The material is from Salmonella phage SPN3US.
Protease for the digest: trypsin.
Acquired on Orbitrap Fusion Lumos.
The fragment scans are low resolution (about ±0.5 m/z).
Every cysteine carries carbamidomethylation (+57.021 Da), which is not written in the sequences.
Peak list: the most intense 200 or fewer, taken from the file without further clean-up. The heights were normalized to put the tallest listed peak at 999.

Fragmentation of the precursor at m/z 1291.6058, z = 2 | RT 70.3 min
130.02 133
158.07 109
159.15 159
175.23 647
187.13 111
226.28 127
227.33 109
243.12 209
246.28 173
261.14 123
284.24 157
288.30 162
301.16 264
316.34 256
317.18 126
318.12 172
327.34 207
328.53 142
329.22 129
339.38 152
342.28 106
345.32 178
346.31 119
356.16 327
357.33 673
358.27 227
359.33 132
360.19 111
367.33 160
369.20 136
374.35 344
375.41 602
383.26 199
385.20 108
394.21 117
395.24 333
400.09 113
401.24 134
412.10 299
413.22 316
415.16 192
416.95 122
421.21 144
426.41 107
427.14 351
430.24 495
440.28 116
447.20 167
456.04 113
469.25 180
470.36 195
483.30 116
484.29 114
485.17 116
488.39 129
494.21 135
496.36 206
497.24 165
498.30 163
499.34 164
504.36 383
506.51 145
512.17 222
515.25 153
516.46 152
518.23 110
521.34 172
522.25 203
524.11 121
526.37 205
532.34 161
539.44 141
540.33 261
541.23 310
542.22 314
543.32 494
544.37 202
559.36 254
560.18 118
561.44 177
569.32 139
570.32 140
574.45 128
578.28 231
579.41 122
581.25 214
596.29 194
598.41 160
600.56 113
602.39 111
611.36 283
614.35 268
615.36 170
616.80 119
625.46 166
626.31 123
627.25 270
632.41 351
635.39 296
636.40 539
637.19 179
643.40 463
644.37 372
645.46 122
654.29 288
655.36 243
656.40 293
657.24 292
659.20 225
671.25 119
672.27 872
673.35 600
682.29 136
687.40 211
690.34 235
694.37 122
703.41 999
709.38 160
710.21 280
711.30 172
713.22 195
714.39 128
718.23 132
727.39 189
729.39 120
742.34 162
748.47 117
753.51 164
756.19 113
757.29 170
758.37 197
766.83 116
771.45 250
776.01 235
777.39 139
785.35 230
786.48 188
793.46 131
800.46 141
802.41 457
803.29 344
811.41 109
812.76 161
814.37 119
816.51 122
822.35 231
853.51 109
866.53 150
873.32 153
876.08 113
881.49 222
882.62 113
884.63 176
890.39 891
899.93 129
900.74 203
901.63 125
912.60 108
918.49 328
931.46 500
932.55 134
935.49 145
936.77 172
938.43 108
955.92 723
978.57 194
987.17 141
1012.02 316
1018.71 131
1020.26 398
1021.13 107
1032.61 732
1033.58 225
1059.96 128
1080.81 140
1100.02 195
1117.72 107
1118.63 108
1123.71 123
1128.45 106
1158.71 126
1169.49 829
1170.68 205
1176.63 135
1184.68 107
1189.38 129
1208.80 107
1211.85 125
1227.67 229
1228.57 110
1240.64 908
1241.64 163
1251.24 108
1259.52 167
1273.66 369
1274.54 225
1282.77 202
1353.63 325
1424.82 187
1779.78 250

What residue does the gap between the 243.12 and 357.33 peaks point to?
Gap: 114.21 | Match: asparagine (N) | Residue mass: 114.04

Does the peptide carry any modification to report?
The answer is no.

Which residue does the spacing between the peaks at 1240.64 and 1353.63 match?
Gap: 112.99 | Match: leucine or isoleucine (L/I) | Residue mass: 113.08

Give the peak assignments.
y1 (175.23) | y2 (288.30) | y3 (375.41) | y4 (504.36) | y5 (632.41) | y6 (703.41) | y7 (802.41) | y8 (931.46) | y9 (1032.61) | y10 (1169.49) | y11 (1240.64) | y12 (1353.63) | y13 (1424.82) | y16 (1779.78) | y16²⁺ (890.39) | y17²⁺ (955.92) | b2 (243.12) | b3 (357.33) | b5 (543.32) | b6 (672.27) | b10 (1158.71) | b5-NH3 (526.37) | b6-H2O (654.29) | b7-H2O (785.35) | a3 (329.22) | a5 (515.25) | p-H2O²⁺ (1282.77) | b3 M+1 (358.27) | b5 M+1 (544.37) | y8 M+1 (932.55) | y9 M+1 (1033.58) | y10 M+1 (1170.68) | y11 M+1 (1241.64)

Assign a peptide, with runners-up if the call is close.
IENGEEMPEEAIAHTEVAQESIR [99%]

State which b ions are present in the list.
b2, b3, b5, b6 and b10.

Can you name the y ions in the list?
y1, y2, y3, y4, y5, y6, y7, y8, y9, y10, y11, y12, y13, y16 and y17.

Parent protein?
Uncharacterized protein (SPN3US_0053, G5DEE6), residues 76 to 98.